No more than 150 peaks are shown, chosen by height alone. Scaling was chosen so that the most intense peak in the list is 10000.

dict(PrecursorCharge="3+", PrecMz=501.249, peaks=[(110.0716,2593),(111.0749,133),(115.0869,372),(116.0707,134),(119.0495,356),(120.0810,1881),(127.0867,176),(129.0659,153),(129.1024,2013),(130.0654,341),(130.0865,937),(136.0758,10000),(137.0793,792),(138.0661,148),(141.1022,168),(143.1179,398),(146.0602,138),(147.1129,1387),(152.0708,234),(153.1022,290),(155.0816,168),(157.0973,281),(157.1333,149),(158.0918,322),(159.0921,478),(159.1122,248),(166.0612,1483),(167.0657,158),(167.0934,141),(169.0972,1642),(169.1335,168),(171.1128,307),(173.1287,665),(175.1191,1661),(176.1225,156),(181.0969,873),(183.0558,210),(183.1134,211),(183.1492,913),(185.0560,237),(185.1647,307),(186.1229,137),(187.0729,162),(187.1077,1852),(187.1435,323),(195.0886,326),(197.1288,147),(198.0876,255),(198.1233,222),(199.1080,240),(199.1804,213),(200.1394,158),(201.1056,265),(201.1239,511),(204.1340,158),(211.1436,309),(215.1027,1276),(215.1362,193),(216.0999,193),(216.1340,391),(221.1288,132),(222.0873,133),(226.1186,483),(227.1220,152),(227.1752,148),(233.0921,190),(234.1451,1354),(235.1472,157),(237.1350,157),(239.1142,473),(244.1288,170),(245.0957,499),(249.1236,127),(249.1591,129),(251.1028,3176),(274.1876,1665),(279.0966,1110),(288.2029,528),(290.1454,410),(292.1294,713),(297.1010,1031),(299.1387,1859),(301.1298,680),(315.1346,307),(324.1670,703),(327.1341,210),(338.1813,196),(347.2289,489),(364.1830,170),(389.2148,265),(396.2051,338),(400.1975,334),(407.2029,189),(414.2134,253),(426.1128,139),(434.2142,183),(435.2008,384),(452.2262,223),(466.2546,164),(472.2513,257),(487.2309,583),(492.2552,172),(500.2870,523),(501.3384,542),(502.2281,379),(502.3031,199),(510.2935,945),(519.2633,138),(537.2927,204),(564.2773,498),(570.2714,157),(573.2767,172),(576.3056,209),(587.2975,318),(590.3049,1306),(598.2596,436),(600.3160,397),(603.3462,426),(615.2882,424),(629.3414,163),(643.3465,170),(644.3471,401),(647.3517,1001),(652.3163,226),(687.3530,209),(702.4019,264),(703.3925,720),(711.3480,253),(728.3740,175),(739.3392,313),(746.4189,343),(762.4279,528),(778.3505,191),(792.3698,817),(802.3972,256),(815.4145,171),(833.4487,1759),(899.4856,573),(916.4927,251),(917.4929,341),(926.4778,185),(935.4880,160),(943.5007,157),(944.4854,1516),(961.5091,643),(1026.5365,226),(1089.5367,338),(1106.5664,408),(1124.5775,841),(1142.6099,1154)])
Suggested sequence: VDYYQSVHYLSK (99%)
Mods: none; Elemental formula: C70H100N16O21; Theoretical neutral mass: 1500.7249 Da; Explained intensity: 40%; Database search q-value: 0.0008; Measured neutral mass: 1500.725 Da; Order not shown by the fragments: V1-D2
Peak annotations: imm. H 110.0716, imm. H isotope 111.0749, y1-18 129.1024, y1-17 130.0865, imm. Y 136.0758, imm. Y isotope 137.0793, y1 147.1129, a2 187.1077, b2 215.1027, y2-18 216.1340, y2 234.1451, y2 isotope 235.1472, int. SVH 324.1670, y3 347.2289, int. VHY 400.1975, int. HYL 414.2134, int. QSVH 452.2262, y8-18^2+ 472.2513, int. SVHY 487.2309, y4 510.2935, y5-18 629.3414, y5 647.3517, y6 746.4189, y7 833.4487, y8-18 943.5007, y8-17 944.4854, y8 961.5091, y9-18 1106.5664, y9 1124.5775

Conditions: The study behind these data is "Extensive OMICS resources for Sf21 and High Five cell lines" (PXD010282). The study's record names Spodoptera frugiperda and Trichoplusia ni. Digest: trypsin. Where isotope peaks gave a fragment's charge, it was converted to its singly charged m/z.